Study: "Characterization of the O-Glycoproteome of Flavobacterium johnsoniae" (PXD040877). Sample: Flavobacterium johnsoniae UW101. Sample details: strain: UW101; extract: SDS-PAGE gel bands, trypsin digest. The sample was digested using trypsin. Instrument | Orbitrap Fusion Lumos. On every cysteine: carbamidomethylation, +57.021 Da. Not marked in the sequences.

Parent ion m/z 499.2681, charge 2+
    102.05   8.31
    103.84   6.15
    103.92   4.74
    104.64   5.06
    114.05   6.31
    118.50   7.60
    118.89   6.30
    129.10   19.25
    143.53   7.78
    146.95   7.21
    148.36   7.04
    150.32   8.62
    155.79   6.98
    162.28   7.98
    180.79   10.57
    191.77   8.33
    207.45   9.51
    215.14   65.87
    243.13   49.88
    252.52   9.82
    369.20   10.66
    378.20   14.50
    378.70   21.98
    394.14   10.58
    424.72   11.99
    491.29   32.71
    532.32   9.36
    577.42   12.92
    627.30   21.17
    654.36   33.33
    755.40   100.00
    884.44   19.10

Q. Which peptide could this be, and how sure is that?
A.
1. LETYTSRK | secure

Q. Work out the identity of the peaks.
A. immonium E 102.05; y1-H2O 129.10; a2 215.14; b2 243.13; y6-H2O++ 369.20; y6++ 378.20; y4 491.29; y5 654.36; y6 755.40; y7 884.44

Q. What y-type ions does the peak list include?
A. y4, y5, y6 and y7.